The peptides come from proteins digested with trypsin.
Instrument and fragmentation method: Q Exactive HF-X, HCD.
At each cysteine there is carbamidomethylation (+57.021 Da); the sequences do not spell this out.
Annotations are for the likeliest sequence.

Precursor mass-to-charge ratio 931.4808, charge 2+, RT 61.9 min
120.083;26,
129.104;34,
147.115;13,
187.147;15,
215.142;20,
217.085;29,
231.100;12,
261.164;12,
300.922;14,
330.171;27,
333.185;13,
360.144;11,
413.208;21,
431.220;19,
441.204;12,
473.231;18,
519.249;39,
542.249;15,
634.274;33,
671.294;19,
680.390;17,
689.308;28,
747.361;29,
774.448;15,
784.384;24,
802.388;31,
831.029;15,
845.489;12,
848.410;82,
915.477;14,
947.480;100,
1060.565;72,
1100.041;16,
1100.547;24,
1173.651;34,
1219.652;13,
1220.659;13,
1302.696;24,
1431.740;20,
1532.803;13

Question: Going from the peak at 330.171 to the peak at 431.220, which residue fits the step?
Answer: It works out to 101.049, which fits threonine (T) (residue mass 101.048).

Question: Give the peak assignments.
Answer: 147.115 y1 +K | 333.185 y3 +DA | 519.249 y5 +GE | 634.274 y6 +D | 747.361 y7 +I | 848.410 y8 +T | 947.480 y9 +V | 1060.565 y10 +I | 1173.651 y11 +L | 1302.696 y12 +E | 1431.740 y13 +E | 217.085 b2 +TD | 330.171 b3 +L | 431.220 b4 +T | 689.308 b6 +EE | 802.388 b7 +L | 915.477 b8 +I | 129.104 y1-H2O | 413.208 b4-H2O | 542.249 b5-H2O | 671.294 b6-H2O | 784.384 b7-H2O | 187.147 internal LT-CO | 215.142 internal LT | 231.100 internal TE | 360.144 internal TEE | 473.231 internal LTEE

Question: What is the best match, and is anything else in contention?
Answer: TDLTEELIVTIDGEDAK
Confidence: confident
Could also be: none in contention

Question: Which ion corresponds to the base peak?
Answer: m/z 947.480 is assigned as y9, that is, the last 9 residues (VTIDGEDAK), charge 1+.

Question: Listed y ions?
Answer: y1, y3, y5, y6, y7, y8, y9, y10, y11, y12 and y13.

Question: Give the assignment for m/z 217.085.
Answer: That's b2 at m/z 217.085, in other words the first 2 residues (TD), charge 1+.